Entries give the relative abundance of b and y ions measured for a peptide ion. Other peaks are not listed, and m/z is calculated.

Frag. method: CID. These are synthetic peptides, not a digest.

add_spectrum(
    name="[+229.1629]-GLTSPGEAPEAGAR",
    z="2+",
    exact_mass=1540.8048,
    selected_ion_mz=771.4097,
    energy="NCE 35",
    peak_list=[(287.19,0.190,"b_1"),(303.18,0.030,"y_3"),(374.21,0.570,"y_4"),(400.28,0.350,"b_2"),(501.32,0.400,"b_3"),(503.26,0.020,"y_5"),(571.78,0.020,"y_12²⁺"),(588.36,0.710,"b_4"),(600.31,0.200,"y_6"),(671.35,0.980,"y_7"),(685.41,0.010,"b_5"),(742.43,0.070,"b_6"),(800.39,0.040,"y_8"),(857.41,0.080,"y_9"),(871.47,0.900,"b_7"),(942.51,0.590,"b_8"),(954.46,1.000,"y_10"),(1039.56,0.010,"b_9"),(1041.50,0.450,"y_11"),(1142.54,0.470,"y_12"),(1168.60,0.580,"b_10"),(1239.64,0.090,"b_11"),(1255.63,0.090,"y_13"),(1296.66,0.030,"b_12"),(1367.70,0.120,"b_13")]
)

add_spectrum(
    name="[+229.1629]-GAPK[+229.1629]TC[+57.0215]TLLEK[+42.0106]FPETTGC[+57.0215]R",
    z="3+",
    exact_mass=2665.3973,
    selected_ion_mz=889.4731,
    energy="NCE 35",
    peak_list=[(287.19,0.020,"b_1"),(358.23,0.050,"b_2"),(392.17,0.030,"y_3"),(406.77,0.020,"b_4²⁺"),(457.30,0.030,"b_5²⁺"),(484.22,0.010,"y_8²⁺"),(493.22,0.030,"y_4"),(537.31,0.080,"b_6²⁺"),(569.27,0.020,"y_9²⁺"),(587.84,0.210,"b_7²⁺"),(594.27,0.170,"y_5"),(633.79,0.010,"y_10²⁺"),(644.38,0.540,"b_8²⁺"),(690.33,0.020,"y_11²⁺"),(700.92,0.350,"b_9²⁺"),(723.31,0.050,"y_6"),(746.88,0.030,"y_12²⁺"),(765.44,0.720,"b_10²⁺"),(797.40,0.020,"y_13²⁺"),(812.54,0.040,"b_4"),(820.36,1.000,"y_7"),(850.49,0.960,"b_11²⁺"),(877.42,0.050,"y_14²⁺"),(913.59,0.020,"b_5"),(924.03,0.560,"b_12²⁺"),(967.43,0.440,"y_8"),(972.56,0.040,"b_13²⁺"),(1037.08,0.130,"b_14²⁺"),(1073.62,0.030,"b_6"),(1087.60,0.060,"b_15²⁺"),(1106.57,0.020,"y_16²⁺"),(1137.54,0.320,"y_9"),(1138.12,0.170,"b_16²⁺"),(1155.10,0.210,"y_17²⁺"),(1166.63,0.020,"b_17²⁺"),(1174.67,0.030,"b_7"),(1190.61,0.050,"y_18²⁺"),(1246.65,0.140,"b_18²⁺"),(1266.58,0.190,"y_10"),(1287.75,0.060,"b_8"),(1379.66,0.130,"y_11"),(1400.83,0.050,"b_9"),(1492.75,0.040,"y_12"),(1529.88,0.040,"b_10"),(1593.79,0.020,"y_13"),(1699.98,0.010,"b_11"),(1847.05,0.010,"b_12"),(1854.87,0.010,"y_15")]
)

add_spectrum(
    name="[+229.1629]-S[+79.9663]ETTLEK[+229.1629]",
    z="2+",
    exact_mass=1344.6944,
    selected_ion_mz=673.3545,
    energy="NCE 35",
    peak_list=[(360.23,0.010,"y_4²⁺"),(376.28,1.000,"y_1"),(397.17,0.350,"b_1"),(410.75,0.020,"y_5²⁺"),(475.27,0.060,"y_6²⁺"),(505.32,0.580,"y_2"),(526.21,0.200,"b_2"),(618.40,0.570,"y_3"),(627.26,0.200,"b_3"),(719.45,0.540,"y_4"),(728.31,0.030,"b_4"),(820.50,0.670,"y_5"),(841.39,0.070,"b_5"),(949.54,0.610,"y_6"),(970.43,0.410,"b_6")]
)